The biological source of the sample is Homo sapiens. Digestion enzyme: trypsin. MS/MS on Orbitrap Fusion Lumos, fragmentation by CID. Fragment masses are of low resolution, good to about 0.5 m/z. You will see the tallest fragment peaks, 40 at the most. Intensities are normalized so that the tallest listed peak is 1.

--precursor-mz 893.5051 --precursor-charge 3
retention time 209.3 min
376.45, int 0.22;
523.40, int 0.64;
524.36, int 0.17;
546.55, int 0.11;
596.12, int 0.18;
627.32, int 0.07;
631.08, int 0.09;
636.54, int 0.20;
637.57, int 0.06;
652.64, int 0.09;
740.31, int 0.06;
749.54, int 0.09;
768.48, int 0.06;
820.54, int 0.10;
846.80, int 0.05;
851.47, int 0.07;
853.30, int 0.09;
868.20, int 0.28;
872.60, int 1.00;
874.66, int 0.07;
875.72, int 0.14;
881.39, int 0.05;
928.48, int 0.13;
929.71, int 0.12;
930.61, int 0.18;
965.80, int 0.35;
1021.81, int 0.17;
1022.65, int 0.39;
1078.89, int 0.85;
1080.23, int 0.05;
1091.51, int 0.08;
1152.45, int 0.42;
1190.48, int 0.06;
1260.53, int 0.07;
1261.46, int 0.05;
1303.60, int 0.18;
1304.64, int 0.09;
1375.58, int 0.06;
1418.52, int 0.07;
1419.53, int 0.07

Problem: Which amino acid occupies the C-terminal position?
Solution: Lysine [K].

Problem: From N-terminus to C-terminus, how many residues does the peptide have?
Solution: A total of 20 residues.

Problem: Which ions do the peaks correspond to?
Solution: 376.45 = y(1)+; 523.40 = y(2)+; 636.54 = y(3)+; 749.54 = y(4)+; 820.54 = y(5)+; 1260.53 = y(9)+; 631.08 = y(9)++; 1375.58 = y(10)+; 928.48 = b(7)+; 1091.51 = b(8)+; 546.55 = b(8)++; 1190.48 = b(9)+; 1303.60 = b(10)+; 652.64 = b(10)++; 965.80 = b(16)++; 1021.81 = b(17)++; 1078.89 = b(18)++; 1152.45 = b(19)++; 524.36 = y(2)+ M+1; 637.57 = y(3)+ M+1; 1261.46 = y(9)+ M+1; 1304.64 = b(10)+ M+1

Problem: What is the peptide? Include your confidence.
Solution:
1. [TMT6plex]-LGNVESVYVIDPEDVALLFK[TMT6plex]: 99%

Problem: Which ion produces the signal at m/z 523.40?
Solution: The peak at m/z 523.40 comes from y(2)+, that is, the last 2 residues (FK), charge 1+.